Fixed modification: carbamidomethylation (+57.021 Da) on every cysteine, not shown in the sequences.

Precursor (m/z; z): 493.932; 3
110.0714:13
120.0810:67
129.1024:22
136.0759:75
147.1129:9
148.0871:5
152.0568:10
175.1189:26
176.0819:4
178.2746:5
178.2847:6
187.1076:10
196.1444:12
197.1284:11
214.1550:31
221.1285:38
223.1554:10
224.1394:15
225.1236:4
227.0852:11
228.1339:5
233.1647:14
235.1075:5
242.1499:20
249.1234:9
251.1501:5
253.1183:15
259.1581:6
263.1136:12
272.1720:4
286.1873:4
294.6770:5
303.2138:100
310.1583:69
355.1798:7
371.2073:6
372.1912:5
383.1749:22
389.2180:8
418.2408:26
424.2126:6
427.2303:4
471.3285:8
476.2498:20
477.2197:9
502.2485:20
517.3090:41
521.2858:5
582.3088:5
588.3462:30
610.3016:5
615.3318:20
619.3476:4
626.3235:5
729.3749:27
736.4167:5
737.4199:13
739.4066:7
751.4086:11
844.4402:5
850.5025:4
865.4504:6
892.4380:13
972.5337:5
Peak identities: y2 = 303.2138, Imm-Y = 136.0759, Imm-F = 120.0810, y4 = 517.3090, y5 = 588.3462, b4 = 729.3749, y3 = 418.2408, y1 = 175.1189, b2 = 502.2485, b3 = 615.3318, b5 = 892.4380, y6 = 751.4086, y7 = 865.4504, y4++ = 259.1581, y5++ = 294.6770, internal-LN = 228.1339, internal-K[+226.0776]LN = 582.3088, internal-YA = 235.1075, y2-NH3 = 286.1873
Call: FK[+226.0776]LNYAVDKR
How sure: 70%
Observed mass: 1478.774 Da

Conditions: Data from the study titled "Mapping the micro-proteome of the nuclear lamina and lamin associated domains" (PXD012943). This sample is of Mus musculus origin. Proteins were digested with trypsin. How were the spectra acquired? On LTQ Orbitrap, using HCD.